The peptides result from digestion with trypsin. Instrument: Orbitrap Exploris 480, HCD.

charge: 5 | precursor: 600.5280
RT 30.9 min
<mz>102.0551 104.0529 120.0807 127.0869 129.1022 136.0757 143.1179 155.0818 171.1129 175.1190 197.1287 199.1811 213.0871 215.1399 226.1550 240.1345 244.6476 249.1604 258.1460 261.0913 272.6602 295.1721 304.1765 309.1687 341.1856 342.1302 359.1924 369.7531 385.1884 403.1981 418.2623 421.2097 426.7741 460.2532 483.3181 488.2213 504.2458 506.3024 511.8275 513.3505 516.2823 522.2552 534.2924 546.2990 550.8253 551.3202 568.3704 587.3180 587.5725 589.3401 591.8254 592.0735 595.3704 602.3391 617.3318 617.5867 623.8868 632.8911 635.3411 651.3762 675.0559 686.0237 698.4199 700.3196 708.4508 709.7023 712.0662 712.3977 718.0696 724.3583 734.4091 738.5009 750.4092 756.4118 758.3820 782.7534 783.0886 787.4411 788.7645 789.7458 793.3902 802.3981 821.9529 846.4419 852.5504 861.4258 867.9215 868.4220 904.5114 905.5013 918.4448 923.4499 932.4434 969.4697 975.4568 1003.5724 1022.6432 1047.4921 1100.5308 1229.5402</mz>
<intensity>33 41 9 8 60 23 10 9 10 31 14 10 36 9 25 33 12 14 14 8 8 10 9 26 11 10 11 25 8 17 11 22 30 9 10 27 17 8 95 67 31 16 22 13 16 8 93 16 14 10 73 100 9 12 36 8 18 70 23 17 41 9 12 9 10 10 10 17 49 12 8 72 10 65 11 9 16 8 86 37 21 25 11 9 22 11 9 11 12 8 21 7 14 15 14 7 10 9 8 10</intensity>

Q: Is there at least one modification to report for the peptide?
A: No, none.

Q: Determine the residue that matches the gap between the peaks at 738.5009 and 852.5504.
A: A difference of 114.0495 is observed; it matches asparagine (N), residue mass 114.0429.

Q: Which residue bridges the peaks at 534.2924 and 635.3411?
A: Peak-to-peak difference 101.0487; matches threonine (T), residue mass 101.0477.

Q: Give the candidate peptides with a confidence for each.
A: EKYITPDEAERLSAMELGLNPKPLKR [confident]

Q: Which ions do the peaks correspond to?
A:
y1 175.1190
y4 513.3505
y6 738.5009
y6++ 369.7531
y7 852.5504
y7++ 426.7741
y8++ 483.3181
y9 1022.6432
y9++ 511.8275
y10++ 568.3704
y11++ 632.8911
y12++ 698.4199
y17+++ 651.3762
y18+++ 675.0559
y19+++ 718.0696
y20+++ 756.4118
y21+++ 788.7645
b2 258.1460
b3 421.2097
b4 534.2924
b5 635.3411
b9 1047.4921
b14++ 802.3981
b15++ 867.9215
b16++ 932.4434
y7-NH3++ 418.2623
y11-H2O++ 623.8868
y18-NH3++ 1003.5724
b2-H2O 240.1345
b3-H2O 403.1981
b4-H2O 516.2823
b5-H2O 617.3318
b5-H2O++ 309.1687
b14-H2O++ 793.3902
b16-H2O++ 923.4499
a1 102.0551
parent++++ 750.4092
internal LG-CO 143.1179
internal LG 171.1129
internal IT-H2O 197.1287
internal PD 213.0871
internal IT 215.1399
internal PK 226.1550
internal ME 261.0913
internal PDE 342.1302
imm M 104.0529
imm Y 136.0757
b15++ M+1 868.4220

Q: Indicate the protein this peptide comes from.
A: Glycosyl transferase family 51 (Amuc_2122, B2UPQ3), residues 261 to 286.